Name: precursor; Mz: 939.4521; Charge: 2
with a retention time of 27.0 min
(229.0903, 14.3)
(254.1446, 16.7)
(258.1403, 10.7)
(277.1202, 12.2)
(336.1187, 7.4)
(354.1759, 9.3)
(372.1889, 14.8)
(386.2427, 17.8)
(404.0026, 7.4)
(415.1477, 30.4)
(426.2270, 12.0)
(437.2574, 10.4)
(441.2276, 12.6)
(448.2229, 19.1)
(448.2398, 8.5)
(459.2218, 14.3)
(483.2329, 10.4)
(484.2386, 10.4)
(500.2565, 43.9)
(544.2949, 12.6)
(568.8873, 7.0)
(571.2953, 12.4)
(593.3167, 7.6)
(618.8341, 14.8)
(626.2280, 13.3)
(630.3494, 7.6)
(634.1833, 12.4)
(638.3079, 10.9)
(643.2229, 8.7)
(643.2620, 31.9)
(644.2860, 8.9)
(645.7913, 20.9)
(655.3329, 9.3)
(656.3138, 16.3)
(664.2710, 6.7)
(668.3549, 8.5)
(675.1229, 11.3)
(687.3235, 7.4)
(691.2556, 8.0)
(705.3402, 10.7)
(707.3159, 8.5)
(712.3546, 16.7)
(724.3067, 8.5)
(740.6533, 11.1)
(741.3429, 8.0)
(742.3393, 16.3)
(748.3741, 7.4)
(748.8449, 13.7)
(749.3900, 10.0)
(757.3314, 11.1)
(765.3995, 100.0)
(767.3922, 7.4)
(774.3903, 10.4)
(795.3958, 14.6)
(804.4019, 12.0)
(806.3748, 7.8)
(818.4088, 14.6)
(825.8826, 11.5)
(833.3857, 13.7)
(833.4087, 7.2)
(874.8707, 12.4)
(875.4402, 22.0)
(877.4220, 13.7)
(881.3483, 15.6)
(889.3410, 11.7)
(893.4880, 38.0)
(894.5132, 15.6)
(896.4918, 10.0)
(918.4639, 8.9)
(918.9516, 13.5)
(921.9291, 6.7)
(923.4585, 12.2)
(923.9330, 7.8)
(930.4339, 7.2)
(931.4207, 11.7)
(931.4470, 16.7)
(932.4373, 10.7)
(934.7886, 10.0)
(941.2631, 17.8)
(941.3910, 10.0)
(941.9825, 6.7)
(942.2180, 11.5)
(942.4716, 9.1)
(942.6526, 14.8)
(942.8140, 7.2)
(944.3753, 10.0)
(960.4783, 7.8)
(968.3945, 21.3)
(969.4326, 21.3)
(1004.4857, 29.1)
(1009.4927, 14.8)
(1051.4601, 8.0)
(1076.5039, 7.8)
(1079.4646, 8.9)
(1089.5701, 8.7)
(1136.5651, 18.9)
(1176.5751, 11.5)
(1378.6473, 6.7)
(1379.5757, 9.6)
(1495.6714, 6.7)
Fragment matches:
* 500.2565 = y_4
* 571.2953 = y_5
* 668.3549 = y_6
* 765.3995 = y_7
* 893.4880 = y_8
* 1136.5651 = y_10
* 415.1477 = b_4
* 643.2620 = b_6
* 742.3393 = b_7
* 1378.6473 = b_13
* 483.2329 = y_4-NH3
* 748.3741 = y_7-NH3
* 626.2280 = b_6-NH3
* 724.3067 = b_7-H2O
* 968.3945 = b_9-NH3
* 645.7913 = b_12-NH3(2+)
* 930.4339 = precursor-H2O(2+)
Interpretation: [Acetyl]-SNNGLDVQDKPPAPPMR, probability 0.90
Theoretical neutral mass: 1876.9101 Da; Precursor mass error: -10.9 ppm; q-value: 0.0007; Precursor neutral mass: 1876.890 Da; Order taken from the database: S1-G4, L5-D6, Q8-D9, P14-R17

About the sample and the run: The material is from Rattus norvegicus. The study asks which proteins bind P21-activated kinase 1 (PAK1) in oligodendrocytes, to find candidate regulators that keep PAK1 inactive during myelin formation. PAK1 was immunoprecipitated from primary rat oligodendrocyte cultures and its binding partners were identified by mass spectrometry. Sample conditions: material: primary oligodendrocyte culture cells; treatment: anti-PAK1 immunoprecipitation; time: 4 days in vitro; extract: PAK1 immunoprecipitate, in-gel trypsin digest. Proteins were proteolysed with trypsin. Spectrometer: timsTOF Pro.